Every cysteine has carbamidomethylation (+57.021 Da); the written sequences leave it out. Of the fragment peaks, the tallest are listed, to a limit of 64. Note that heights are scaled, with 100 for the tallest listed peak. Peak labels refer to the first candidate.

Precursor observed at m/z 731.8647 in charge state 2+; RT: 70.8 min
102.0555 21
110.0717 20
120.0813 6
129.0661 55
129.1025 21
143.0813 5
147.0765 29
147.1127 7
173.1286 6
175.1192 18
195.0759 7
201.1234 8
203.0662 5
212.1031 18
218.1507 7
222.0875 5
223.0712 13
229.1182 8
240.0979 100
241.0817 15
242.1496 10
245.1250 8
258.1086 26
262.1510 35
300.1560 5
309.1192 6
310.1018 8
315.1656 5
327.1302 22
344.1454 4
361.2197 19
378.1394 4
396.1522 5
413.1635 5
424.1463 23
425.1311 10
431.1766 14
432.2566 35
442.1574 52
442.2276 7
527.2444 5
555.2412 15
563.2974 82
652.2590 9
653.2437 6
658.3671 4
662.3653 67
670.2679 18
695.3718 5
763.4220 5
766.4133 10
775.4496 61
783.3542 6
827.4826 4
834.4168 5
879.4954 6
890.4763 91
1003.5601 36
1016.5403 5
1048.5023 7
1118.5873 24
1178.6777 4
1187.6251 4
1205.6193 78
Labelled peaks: 175.1192 is y1 +R; 262.1510 is y2 +S; 361.2197 is y3 +V; 432.2566 is y4 +A; 563.2974 is y5 +M; 662.3653 is y6 +V; 775.4496 is y7 +L; 890.4763 is y8 +D; 1003.5601 is y9 +L; 1118.5873 is y10 +D; 1205.6193 is y11 +S; 258.1086 is b2 +EQ; 245.1250 is y2-NH3; 240.0979 is b2-H2O; 241.0817 is b2-NH3; 327.1302 is b3-H2O; 442.1574 is b4-H2O; 555.2412 is b5-H2O; 670.2679 is b6-H2O; 783.3542 is b7-H2O; 102.0555 is a1; 201.1234 is internal-DL-CO; 203.0662 is internal-SD; 229.1182 is internal-DL; 344.1454 is internal-DLD; 431.1766 is internal-SDLD
Best candidate: EQSDLDLVMAVSR (99%)
Modified residues: none | Molecular formula: C60H103N17O23S | Theoretical neutral mass: 1461.7133 Da | Mass error: +1.0 ppm | Explained intensity: 70% | Bonds covered: 11 of 12 | Observed mass: 1461.715 Da

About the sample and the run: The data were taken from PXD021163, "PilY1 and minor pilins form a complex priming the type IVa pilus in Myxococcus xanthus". The sample originates from Myxococcus xanthus DK 1622. Sample conditions: strain: DK1622 derivative. Proteolysis: trypsin. The instrument was Q Exactive.